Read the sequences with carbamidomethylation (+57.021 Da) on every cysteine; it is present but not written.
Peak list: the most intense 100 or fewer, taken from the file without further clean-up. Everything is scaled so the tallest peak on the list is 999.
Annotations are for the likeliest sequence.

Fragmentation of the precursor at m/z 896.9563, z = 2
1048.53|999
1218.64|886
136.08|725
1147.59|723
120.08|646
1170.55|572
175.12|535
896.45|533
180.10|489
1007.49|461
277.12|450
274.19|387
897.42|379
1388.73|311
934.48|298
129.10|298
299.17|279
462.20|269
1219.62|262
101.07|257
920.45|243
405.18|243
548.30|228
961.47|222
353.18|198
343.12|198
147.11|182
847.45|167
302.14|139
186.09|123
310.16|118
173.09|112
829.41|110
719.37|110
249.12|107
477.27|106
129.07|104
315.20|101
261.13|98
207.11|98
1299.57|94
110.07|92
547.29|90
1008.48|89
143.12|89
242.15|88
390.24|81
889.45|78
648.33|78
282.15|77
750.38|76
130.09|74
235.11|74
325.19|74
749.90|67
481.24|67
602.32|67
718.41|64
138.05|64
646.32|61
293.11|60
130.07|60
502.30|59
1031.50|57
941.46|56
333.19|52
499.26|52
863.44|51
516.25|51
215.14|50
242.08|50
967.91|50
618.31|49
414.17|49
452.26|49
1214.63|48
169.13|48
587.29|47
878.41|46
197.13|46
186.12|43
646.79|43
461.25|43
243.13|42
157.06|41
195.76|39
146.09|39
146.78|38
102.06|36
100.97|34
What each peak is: y(1) +K = 147.11, y(4) +GSV = 390.24, y(5) +S = 477.27, y(6) +A = 548.30, y(8) +GL = 718.41, y(9) +E = 847.45, y(10) +S = 934.48, y(11) +N = 1048.53, y(12) +V = 1147.59, y(13) +A = 1218.64, y(15) +GI = 1388.73, b(2) +FE = 277.12, b(3) +Q = 405.18, b(4) +G = 462.20, b(6) +IA = 646.32, y(1)-H2O = 129.10, y(1)-NH3 = 130.09, y(3)-H2O = 315.20, y(11)-NH3 = 1031.50, y(11)-NH3^2 = 516.25, y(16)-H2O^2 = 749.90, y(16)-NH3^2 = 750.38, a(2) = 249.12, internal-QG = 186.09, internal-GIA = 242.15, internal-QGI = 299.17, imm Q = 101.07, imm E = 102.06, imm F = 120.08
Best candidate: FEQGIAVNSEGLASGSVK (prob. 99%)
Mods: none; Mass error: -1.3 ppm; Backbone bonds with an ion: 13 of 17; Protein: Uncharacterized protein (Tb04.2L9.1000, Q581S0); Protein's organism: Trypanosoma brucei

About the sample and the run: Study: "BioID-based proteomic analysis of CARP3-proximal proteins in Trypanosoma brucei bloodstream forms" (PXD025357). Species sampled: Trypanosoma brucei. The sample: material: cells; time: bloodstream form. The proteins underwent trypsin digestion. Instrument | Q Exactive. Charge deconvolution was applied to those fragments whose charge was readable.